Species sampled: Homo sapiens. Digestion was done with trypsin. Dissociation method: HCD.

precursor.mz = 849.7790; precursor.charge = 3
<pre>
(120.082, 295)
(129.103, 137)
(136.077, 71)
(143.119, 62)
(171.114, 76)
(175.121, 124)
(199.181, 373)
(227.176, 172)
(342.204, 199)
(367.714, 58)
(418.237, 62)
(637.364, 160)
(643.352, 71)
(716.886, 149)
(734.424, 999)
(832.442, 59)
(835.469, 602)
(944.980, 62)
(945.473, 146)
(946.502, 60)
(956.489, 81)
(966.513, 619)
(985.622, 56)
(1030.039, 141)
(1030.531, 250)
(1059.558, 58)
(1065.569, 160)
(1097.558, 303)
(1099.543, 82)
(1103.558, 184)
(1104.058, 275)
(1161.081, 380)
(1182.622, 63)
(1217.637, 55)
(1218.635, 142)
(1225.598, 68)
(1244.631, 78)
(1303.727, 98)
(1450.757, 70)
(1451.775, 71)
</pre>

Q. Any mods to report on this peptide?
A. The answer is no.

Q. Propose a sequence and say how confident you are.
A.
- ILDFGLARTAGTSFMMTPYVVTR [confident]

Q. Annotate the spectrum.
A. y6 734.424 | y8 966.513 | y7 835.469 | y21++ 1161.081 | a2 199.181 | y9 1097.558 | F immonium 120.082 | y20++ isotope 1104.058 | b3 342.204 | y20++ 1103.558 | b2 227.176 | y5 637.364 | b14-H2O++ 716.886 | y19++ 1030.039 | y1 175.121 | b13 1303.727 | y10 1244.631 | internal-GL 171.114 | b13-H2O++ 643.352 | Y immonium 136.077 | b14 1450.757 | y7++ 418.237 | y17++ 944.980 | internal-GL-CO 143.119 | y6++ 367.714 | y22++ 1217.637

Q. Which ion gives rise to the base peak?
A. The ion observed at m/z 734.424 is y6. It represents the last 6 residues (PYVVTR), charge 1+.

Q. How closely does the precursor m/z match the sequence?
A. m/z calculated: 849.7748. Resulting error: +5.0 ppm.